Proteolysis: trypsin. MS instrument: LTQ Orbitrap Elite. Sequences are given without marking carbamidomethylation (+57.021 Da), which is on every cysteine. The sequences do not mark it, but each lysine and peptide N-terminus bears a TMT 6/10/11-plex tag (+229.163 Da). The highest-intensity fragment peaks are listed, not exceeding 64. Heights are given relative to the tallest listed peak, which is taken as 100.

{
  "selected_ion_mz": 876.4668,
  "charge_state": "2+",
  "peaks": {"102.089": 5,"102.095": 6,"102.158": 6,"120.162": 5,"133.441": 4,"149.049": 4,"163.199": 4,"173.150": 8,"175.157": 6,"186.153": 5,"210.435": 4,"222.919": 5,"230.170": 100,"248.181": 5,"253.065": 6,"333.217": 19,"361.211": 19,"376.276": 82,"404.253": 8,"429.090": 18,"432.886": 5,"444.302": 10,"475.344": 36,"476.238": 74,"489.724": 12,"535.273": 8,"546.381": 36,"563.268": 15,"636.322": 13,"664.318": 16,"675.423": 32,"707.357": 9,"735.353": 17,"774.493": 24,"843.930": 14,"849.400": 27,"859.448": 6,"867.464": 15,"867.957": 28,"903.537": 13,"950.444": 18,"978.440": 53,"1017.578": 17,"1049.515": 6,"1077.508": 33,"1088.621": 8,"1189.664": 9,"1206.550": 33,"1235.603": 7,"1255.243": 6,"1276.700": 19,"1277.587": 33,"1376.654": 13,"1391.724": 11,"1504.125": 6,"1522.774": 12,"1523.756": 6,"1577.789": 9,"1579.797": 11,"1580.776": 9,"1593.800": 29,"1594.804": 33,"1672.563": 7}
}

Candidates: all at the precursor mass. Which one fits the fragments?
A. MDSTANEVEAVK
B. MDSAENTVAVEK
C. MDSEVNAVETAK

A, which is MDSTANEVEAVK. b and y ions matched: 22 for A, 12 for B and 8 for C.

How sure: 0.99
Labelled peaks: 230.170 -> intact tag, 333.217 -> a1, 361.211 -> b1, 376.276 -> y1, 475.344 -> y2, 476.238 -> b2, 535.273 -> a3, 546.381 -> y3, 563.268 -> b3, 636.322 -> a4, 664.318 -> b4, 675.423 -> y4, 707.357 -> a5, 735.353 -> b5, 774.493 -> y5, 849.400 -> b6, 867.464 -> prec-H2O++, 867.957 -> prec-NH3++, 903.537 -> y6, 950.444 -> a7, 978.440 -> b7, 1017.578 -> y7, 1049.515 -> a8, 1077.508 -> b8, 1088.621 -> y8, 1189.664 -> y9, 1206.550 -> b9, 1276.700 -> y10, 1277.587 -> b10, 1376.654 -> b11, 1391.724 -> y11